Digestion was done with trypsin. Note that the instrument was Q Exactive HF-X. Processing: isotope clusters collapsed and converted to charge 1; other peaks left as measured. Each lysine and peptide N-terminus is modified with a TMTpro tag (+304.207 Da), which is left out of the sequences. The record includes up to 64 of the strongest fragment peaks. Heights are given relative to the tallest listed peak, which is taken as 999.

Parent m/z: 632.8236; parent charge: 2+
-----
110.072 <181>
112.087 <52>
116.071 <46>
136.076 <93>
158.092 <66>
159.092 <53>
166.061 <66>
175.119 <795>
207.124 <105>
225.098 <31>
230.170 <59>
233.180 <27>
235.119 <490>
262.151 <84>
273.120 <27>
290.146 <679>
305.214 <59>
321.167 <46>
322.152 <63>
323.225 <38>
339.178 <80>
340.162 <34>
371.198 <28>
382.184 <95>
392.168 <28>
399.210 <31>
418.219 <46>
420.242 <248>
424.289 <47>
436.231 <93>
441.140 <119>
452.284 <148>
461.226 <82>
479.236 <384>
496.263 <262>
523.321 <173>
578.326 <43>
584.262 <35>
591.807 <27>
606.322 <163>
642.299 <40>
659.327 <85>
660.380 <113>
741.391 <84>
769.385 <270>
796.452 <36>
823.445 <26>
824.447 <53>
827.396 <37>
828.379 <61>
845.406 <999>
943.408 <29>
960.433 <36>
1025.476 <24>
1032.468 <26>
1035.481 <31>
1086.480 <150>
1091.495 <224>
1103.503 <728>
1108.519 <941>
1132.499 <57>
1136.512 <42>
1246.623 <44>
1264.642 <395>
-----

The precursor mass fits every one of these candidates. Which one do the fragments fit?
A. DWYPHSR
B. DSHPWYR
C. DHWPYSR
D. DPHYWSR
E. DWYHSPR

Pick A, DWYPHSR. The b and y ions that match come to 9 for A, 5 for B, 4 for C, 4 for D and 7 for E.

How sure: 0.99
Peak annotations:
175.119	y1+
262.151	y2+
399.210	y3+
496.263	y4+
659.327	y5+
845.406	y6+
420.242	b1+
606.322	b2+
769.385	b3+
158.092	y1-NH3+
382.184	y3-NH3+
479.236	y4-NH3+
642.299	y5-NH3+
827.396	y6-H2O+
828.379	y6-NH3+
578.326	a2+
741.391	a3+
1264.642	p+
207.124	int(PH-CO)
225.098	int(HS)
235.119	int(PH)
322.152	int(PHS)
584.262	int(WYPH)
110.072	imm. H
112.087	imm. R-NH3
136.076	imm. Y
159.092	imm. W
305.214	whole tag